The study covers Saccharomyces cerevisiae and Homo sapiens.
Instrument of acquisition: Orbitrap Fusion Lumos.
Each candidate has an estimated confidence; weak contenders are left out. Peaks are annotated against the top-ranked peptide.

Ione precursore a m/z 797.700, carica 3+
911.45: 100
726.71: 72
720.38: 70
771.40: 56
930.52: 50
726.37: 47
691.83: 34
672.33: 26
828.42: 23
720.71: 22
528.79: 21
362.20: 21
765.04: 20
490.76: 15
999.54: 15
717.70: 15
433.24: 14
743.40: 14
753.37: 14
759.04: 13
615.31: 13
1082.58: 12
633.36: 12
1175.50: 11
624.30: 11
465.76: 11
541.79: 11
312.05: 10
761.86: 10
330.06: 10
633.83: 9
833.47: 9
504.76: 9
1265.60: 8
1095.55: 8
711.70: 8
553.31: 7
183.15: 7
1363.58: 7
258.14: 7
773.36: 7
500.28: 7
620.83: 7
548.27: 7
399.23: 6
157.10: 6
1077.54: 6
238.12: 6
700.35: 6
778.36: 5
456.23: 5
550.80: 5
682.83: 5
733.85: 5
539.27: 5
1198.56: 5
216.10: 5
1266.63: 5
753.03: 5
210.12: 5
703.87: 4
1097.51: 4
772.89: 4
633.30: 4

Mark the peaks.
y3 +SQK = 362.20, y4 +A = 433.24, y6 +SL = 633.36, y7 +S = 720.38, y8 +I = 833.47, y9 +P = 930.52, y9(2+) = 465.76, y10 +S(+79.97) = 1097.51, y11 +T = 1198.56, y13(2+) +PS = 691.83, b3 +RIE = 399.23, b5 +SE = 615.31, b6 +G = 672.33, b7 +V = 771.40, b8 +G = 828.42, y2-NH3 = 258.14, y10-H3PO4 = 999.54, y10-H3PO4(2+) = 500.28, y11-H3PO4(2+) = 550.80, y13-H2O(2+) = 682.83, y15-H3PO4(2+) = 761.86, b9-H3PO4 = 911.45, b9-H3PO4(2+) = 456.23, b10-H3PO4(2+) = 504.76, b11-H3PO4 = 1095.55, b11-H2O = 1175.50, b11-H3PO4(2+) = 548.27, b13-H3PO4 = 1363.58, a7 = 743.40, precursor-H3PO4(3+) = 765.04, int(GV) = 157.10, int(SQ) = 216.10

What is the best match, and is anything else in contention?
1. RIESEGVGT(+79.97)PSTS(+79.97)PISSLASQK: confident

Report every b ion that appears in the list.
b3, b5, b6, b7 and b8.